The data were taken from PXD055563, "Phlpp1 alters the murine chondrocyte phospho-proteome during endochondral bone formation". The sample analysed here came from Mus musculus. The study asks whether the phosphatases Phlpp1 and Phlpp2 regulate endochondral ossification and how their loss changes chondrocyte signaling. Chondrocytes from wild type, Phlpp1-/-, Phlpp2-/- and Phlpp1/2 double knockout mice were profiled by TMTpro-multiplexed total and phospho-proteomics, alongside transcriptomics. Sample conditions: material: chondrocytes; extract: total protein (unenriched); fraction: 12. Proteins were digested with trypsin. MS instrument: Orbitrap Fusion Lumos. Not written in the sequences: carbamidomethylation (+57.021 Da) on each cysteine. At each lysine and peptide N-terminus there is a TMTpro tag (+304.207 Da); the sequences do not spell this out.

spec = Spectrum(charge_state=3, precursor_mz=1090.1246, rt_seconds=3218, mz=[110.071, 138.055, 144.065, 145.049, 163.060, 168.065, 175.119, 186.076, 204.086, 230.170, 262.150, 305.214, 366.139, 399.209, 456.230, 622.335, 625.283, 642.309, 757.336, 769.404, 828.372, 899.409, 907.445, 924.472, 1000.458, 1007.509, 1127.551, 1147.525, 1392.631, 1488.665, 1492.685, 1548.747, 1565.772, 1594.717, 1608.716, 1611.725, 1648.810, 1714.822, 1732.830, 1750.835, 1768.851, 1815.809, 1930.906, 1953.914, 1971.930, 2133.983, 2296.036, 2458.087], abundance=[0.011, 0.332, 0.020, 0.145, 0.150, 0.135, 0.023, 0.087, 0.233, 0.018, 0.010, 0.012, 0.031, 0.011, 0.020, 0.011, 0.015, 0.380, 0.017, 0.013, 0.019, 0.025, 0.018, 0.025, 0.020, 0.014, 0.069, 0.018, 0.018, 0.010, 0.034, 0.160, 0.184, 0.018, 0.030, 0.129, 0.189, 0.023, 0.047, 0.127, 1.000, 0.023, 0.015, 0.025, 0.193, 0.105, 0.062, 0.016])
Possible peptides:
1) N(+1702.58)FTAADWGHSR	90%
Chemical formula: C127[13C]7H207N21[15N]2O70 | Precursor mass error: -0.0 ppm | Explained intensity: 70% | Bonds covered: 10 of 10
Ion assignments: 110.071 [imm. H], 138.055 [HexNAc fragment], 144.065 [HexNAc fragment], 168.065 [HexNAc-2H2O], 175.119 [y1], 186.076 [HexNAc-H2O], 204.086 [HexNAc], 262.150 [y2], 305.214 [intact tag], 366.139 [HexHexNAc], 399.209 [y3], 456.230 [y4], 625.283 [y5-NH3], 642.309 [y5], 757.336 [y6], 828.372 [y7], 899.409 [y8], 907.445 [b6-NH3], 924.472 [b6], 1000.458 [y9], 1147.525 [y10], 1565.772 [Y0], 1768.851 [Y1], 1971.930 [Y2], 2133.983 [Y3], 2296.036 [Y4], 2458.087 [Y5]